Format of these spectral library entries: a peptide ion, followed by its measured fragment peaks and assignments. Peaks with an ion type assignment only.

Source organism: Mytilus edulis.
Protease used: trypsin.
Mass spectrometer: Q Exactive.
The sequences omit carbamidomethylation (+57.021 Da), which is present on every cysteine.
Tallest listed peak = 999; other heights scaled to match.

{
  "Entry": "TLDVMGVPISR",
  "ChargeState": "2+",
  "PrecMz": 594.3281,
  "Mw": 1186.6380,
  "peak_list": [[86.10,999,"imm. L/I"],[175.12,188,"y1"],[183.15,113,"internal-PI-CO"],[187.14,794,"a2"],[197.13,428,"b2-H2O"],[201.12,79,"internal-IS"],[211.14,71,"internal-PI"],[215.14,341,"b2"],[229.12,72,"internal-LD"],[245.13,92,"y2-NH3"],[330.17,436,"b3"],[455.26,132,"y4-NH3"],[472.29,258,"y4"],[628.38,485,"y6"],[759.42,512,"y7"],[858.49,219,"y8"],[973.51,457,"y9"]]
}
Chance of being right: 0.99

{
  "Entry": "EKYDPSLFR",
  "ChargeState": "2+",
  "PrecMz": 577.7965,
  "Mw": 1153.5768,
  "peak_list": [[84.04,123,"imm. E-H2O"],[84.08,286,"imm. K-NH3"],[86.10,305,"imm. L/I"],[101.11,17,"imm. K"],[102.05,83,"a1"],[120.08,102,"imm. F"],[136.07,144,"imm. Y"],[157.10,15,"internal-PS-CO"],[173.13,420,"internal-SL-CO"],[175.12,129,"y1"],[185.09,28,"internal-PS"],[201.12,89,"internal-SL"],[213.09,34,"internal-DP"],[240.13,232,"b2-H2O"],[258.14,45,"b2"],[305.16,17,"y2-NH3"],[322.19,15,"y2"],[403.20,44,"b3-H2O"],[421.21,52,"b3"],[518.22,57,"b4-H2O"],[522.30,41,"y4"],[568.78,29,"p-H2O++"],[602.33,55,"y5-NH3"],[619.35,999,"y5"],[734.38,93,"y6"],[897.44,189,"y7"]]
}
Chance of being right: 0.99

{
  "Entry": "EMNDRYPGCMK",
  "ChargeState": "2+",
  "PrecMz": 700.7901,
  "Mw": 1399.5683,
  "peak_list": [[102.05,87,"a1"],[104.05,377,"imm. M"],[129.10,999,"y1-H2O"],[130.09,482,"y1-NH3"],[133.04,87,"imm. C(cam)"],[136.08,82,"imm. Y"],[147.11,559,"y1"],[233.09,243,"a2"],[278.15,131,"y2"],[438.18,76,"y3"],[482.21,94,"b8++"],[592.25,372,"y5"],[636.26,117,"y10++"],[646.26,214,"b5"],[691.78,268,"p-H2O++"],[692.28,273,"p-NH3++"],[755.32,109,"y6"],[791.30,125,"b6-H2O"],[809.32,285,"b6"],[945.39,86,"b8-H2O"],[963.40,282,"b8"],[1095.42,275,"a9"],[1123.43,421,"b9"],[1140.47,254,"y9"]]
}
Chance of being right: 0.99

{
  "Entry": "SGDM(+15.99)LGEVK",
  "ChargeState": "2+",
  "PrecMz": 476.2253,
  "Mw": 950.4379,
  "peak_list": [[72.08,770,"imm. V"],[84.04,207,"imm. E-H2O"],[84.08,762,"imm. K-NH3"],[86.10,414,"imm. L/I"],[102.05,174,"imm. E"],[104.05,999,"imm. M"],[117.07,384,"a2"],[129.10,922,"y1-H2O"],[130.09,409,"y1-NH3"],[145.06,462,"b2"],[147.11,788,"y1"],[246.18,655,"y2"],[260.09,338,"b3"],[300.15,179,"internal-LGE"],[320.09,71,"internal-GDM(+15.99)"],[407.12,125,"b4"],[432.24,541,"y4"],[444.23,81,"p-CH4SO++"],[513.23,62,"b6-CH4SO"],[545.33,422,"y5"],[743.39,64,"y7-CH4SO"],[800.41,111,"y8-CH4SO"],[807.39,70,"y7"]]
}
Chance of being right: 0.99